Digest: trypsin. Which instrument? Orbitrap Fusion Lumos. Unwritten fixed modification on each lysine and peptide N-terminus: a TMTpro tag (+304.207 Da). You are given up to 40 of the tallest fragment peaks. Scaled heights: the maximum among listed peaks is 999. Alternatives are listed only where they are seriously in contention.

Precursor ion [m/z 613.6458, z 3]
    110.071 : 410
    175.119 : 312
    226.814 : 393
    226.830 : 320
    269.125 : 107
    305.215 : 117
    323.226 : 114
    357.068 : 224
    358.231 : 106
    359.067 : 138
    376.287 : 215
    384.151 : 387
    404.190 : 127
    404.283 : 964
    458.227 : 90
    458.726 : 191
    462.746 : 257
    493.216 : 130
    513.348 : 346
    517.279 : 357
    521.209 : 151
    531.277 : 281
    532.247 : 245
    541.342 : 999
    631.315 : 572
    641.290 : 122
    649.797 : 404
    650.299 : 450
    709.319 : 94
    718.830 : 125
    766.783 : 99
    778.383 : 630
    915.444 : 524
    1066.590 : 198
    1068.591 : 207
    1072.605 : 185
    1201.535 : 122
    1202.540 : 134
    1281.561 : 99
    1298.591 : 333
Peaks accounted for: immonium H at 110.071 | y1 at 175.119 | internal PGN at 269.125 | cleaved tag at 305.215 | a1 at 376.287 | internal PGND at 384.151 | y3 at 404.190 | b1 at 404.283 | y7++ at 458.227 | b6++ at 462.746 | a2 at 513.348 | internal PGNDH at 521.209 | b7++ at 531.277 | y4 at 532.247 | b2 at 541.342 | y5 at 631.315 | y11-NH3++ at 641.290 | y11++ at 649.797 | y11++ iso1 at 650.299 | y12-H2O++ at 709.319 | y6 at 778.383 | y7 at 915.444 | y10 at 1201.535 | y10 iso1 at 1202.540 | y11-NH3 at 1281.561 | y11 at 1298.591
Best candidate: VHPGNDHFVQNDR - 99%
Molecular formula: C73[13C]7H120N24[15N]2O24 | Theoretical neutral mass: 1837.9144 Da | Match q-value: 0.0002 | Stretches of unproven order: G4-D6, N11-D12